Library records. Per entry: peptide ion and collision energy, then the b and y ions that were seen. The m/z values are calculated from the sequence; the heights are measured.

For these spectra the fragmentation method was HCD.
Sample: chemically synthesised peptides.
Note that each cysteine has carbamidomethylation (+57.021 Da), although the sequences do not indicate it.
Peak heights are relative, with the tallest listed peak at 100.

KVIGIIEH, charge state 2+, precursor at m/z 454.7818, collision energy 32
156.077 100 y1
228.171 14 b2
285.119 47 y2
341.255 7 b3
398.203 33 y3
398.276 3 b4
511.287 6 y4
511.360 7 b5
568.309 40 y5
624.444 4 b6
681.393 69 y6
753.487 4 b7
780.461 21 y7

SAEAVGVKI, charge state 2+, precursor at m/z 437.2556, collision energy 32
132.102 11 y1
159.076 94 b2
258.181 5 y5^2
260.197 100 y2
288.119 40 b3
359.156 21 b4
359.265 10 y3
416.287 55 y4
458.225 3 b5
515.246 4 b6
515.355 33 y5
586.392 38 y6
715.435 42 y7
786.472 5 y8

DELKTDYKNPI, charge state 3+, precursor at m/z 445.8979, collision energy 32
132.102 29 y1
229.155 100 y2
245.077 65 b2
317.682 2 y5^2
343.198 13 y3
358.161 5 b3
471.293 11 y4
486.256 3 b4
489.766 17 y8^2
497.248 4 b8^2
554.269 18 b9^2
587.304 3 b5
602.796 9 b10^2
634.356 7 y5
702.330 12 b6
850.430 7 y7
865.394 5 b7
978.525 2 y8
993.489 6 b8

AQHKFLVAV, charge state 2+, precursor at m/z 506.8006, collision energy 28
118.086 51 y1
189.123 100 y2
200.103 34 b2
288.192 7 y3
306.666 2 b5^2
337.162 24 b3
363.208 21 b6^2
401.276 16 y4
407.253 47 y7^2
412.742 73 b7^2
448.261 63 b8^2
465.257 12 b4
471.282 4 y8^2
548.344 2 y5
612.325 20 b5
676.439 15 y6
725.409 46 b6
813.498 45 y7
824.478 61 b7
895.515 20 b8

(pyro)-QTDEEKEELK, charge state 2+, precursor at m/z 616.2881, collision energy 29
147.113 100 y1
213.087 5 b2
260.197 74 y2
328.114 20 b3
388.213 9 y6^2
389.239 29 y3
452.735 29 y7^2
457.157 29 b4
510.248 26 y8^2
518.282 37 y4
560.772 5 y9^2
586.199 16 b5
646.377 46 y5
714.294 4 b6
775.420 36 y6
843.337 28 b7
904.462 6 y7
972.379 74 b8
1019.489 4 y8
1085.463 34 b9

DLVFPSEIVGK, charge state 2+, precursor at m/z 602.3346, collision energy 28
147.113 5 y1
204.134 5 y2
229.118 87 b2
303.203 5 y3
328.187 49 b3
365.211 18 y7^2
416.287 3 y4
438.745 10 y8^2
475.255 3 b4
545.329 2 y5
632.361 6 y6
729.414 100 y7
876.483 85 y8
975.551 23 y9

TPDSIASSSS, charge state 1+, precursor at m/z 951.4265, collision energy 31
199.108 16 b2
314.135 37 b3
401.167 100 b4
514.251 57 b5
585.288 43 b6

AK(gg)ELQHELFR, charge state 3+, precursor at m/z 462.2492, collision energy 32
175.119 20 y1
314.182 6 b2
322.187 19 y2
351.190 49 y5^2
411.217 3 b6^2
415.219 9 y6^2
435.271 57 y3
471.761 28 y7^2
475.738 2 b7^2
536.283 100 y8^2
556.309 8 b4
564.314 90 y4
605.814 1 b9^2
657.352 15 y9^2
684.367 7 b5
701.373 82 y5
829.432 29 y6
942.516 18 y7
1071.558 13 y8

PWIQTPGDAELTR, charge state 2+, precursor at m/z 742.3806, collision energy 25
175.119 1 y1
284.139 78 b2
389.251 1 y3
397.223 35 b3
525.282 22 b4
589.330 10 y5
626.330 31 b5
693.854 6 y12^2
761.379 4 y7
858.432 100 y8
895.431 3 b8
959.479 46 y9
1087.538 51 y10
1200.622 53 y11
1386.701 1 y12

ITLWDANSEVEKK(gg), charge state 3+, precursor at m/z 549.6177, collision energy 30
215.139 89 b2
261.156 41 y1
328.223 5 b3
389.251 51 y2
474.243 6 y7^2
509.762 4 y8^2
514.302 10 b4
518.293 64 y3
567.275 6 y9^2
617.362 100 y4
629.329 19 b5
660.315 34 y10^2
700.366 10 b6
716.857 14 y11^2
746.404 39 y5
814.409 7 b7
833.436 48 y6
947.479 32 y7
1018.516 31 y8
1133.543 46 y9
1319.623 10 y10

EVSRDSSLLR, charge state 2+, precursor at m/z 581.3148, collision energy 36
175.119 100 y1
229.118 10 b2
288.203 9 y2
401.287 6 y3
423.743 4 y7^2
467.259 9 y8^2
472.251 8 b4
488.319 11 y4
516.793 45 y9^2
575.351 55 y5
587.278 25 b5
674.310 3 b6
690.378 42 y6
761.342 27 b7
874.427 55 b8
987.511 32 b9

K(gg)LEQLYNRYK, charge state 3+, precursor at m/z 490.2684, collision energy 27
147.113 8 y1
243.140 2 b3^2
290.664 4 y4^2
307.169 2 b4^2
310.176 4 y2
356.229 9 b2
372.195 18 y5^2
428.737 9 y6^2
466.277 7 y3
485.272 14 b3
492.767 18 y7^2
557.288 100 y8^2
580.320 57 y4
613.330 27 b4
613.830 81 y9^2
661.846 3 b9^2
726.414 16 b5
743.383 59 y5
856.468 17 y6
984.526 6 y7
1113.569 5 y8
1226.653 2 y9